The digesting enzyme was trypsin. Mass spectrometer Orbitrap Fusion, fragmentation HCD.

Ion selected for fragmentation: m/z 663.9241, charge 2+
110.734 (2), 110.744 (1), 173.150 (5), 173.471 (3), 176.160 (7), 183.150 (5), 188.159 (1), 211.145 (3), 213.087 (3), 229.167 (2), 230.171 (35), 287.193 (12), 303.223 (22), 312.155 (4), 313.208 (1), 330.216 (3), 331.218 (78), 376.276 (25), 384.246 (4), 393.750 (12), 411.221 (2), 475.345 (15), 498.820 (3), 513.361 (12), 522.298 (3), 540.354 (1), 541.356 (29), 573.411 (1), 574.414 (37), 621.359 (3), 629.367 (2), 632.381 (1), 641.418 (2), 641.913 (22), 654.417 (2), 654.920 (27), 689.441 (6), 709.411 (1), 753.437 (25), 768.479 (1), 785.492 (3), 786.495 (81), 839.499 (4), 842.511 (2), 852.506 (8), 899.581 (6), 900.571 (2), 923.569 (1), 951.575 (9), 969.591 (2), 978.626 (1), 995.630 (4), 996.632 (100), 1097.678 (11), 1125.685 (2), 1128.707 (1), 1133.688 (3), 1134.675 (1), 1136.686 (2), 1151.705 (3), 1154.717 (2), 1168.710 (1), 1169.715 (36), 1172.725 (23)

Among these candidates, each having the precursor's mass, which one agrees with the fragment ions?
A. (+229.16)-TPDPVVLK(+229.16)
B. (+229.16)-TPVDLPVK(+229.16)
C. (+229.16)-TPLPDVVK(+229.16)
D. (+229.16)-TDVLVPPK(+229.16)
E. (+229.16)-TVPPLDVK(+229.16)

Answer: C

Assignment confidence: 99%
Explained peaks:
996.632 → y7
786.495 → y5
331.218 → b1
574.414 → y3
230.171 → whole tag
541.356 → b3
654.920 → parent-18^2
376.276 → y1
753.437 → b5
303.223 → a1
475.345 → y2
513.361 → a3
393.750 → y5^2
951.575 → b7
852.506 → b6
899.581 → y6
689.441 → y4
183.150 → int. PL-28
312.155 → int. PDV
211.145 → int. PL
498.820 → y7^2
213.087 → int. PD
522.298 → int. PLPDV
621.359 → int. PLPDVV
978.626 → y7-18
768.479 → y5-18